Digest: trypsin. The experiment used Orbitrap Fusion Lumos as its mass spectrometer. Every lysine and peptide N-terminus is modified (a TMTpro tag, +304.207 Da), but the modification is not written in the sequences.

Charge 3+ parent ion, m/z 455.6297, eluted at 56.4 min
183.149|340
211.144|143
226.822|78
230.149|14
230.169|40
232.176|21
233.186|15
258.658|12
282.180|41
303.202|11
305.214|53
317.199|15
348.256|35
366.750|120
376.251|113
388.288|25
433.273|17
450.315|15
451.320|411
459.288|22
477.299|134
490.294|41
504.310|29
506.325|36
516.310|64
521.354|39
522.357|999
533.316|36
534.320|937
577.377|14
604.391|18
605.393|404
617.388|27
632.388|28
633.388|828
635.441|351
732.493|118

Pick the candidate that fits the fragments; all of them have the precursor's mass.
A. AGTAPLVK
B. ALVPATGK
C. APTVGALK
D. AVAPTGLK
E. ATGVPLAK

E; ATGVPLAK. A count of matched b and y ions gives 4 for A, 2 for B, 3 for C, 2 for D and 9 for E.

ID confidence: confident, 99%
What each peak is: 451.320 y1; 522.357 y2; 635.441 y3; 732.493 y4; 366.750 y4(2+); 376.251 b1; 477.299 b2; 534.320 b3; 633.388 b4; 459.288 b2-H2O; 516.310 b3-H2O; 348.256 a1; 506.325 a3; 605.393 a4; 183.149 internal PL-CO; 211.144 internal PL; 282.180 internal PLA; 305.214 whole tag